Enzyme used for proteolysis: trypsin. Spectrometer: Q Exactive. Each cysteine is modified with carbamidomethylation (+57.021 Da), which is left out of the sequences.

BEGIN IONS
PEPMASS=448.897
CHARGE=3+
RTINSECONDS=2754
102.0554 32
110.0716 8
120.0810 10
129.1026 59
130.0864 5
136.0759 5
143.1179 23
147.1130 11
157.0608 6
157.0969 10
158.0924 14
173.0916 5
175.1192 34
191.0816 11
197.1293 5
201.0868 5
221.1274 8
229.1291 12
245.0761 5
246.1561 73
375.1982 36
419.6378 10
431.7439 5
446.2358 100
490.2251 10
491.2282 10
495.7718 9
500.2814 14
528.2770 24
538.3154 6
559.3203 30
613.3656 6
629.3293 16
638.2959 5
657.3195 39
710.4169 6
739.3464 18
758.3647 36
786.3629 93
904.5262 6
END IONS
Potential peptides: {"LREEEEIAEAR": 0.99}
Modified residues: none
What each peak is:
102.0554 Imm-E
158.0924 y1-NH3
173.0916 int AE-CO
175.1192 y1
201.0868 int AE
229.1291 y2-NH3
246.1561 y2
375.1982 y3
446.2358 y4
500.2814 a4
528.2770 b4
559.3203 y5
629.3293 a5
657.3195 b5
758.3647 a6
786.3629 b6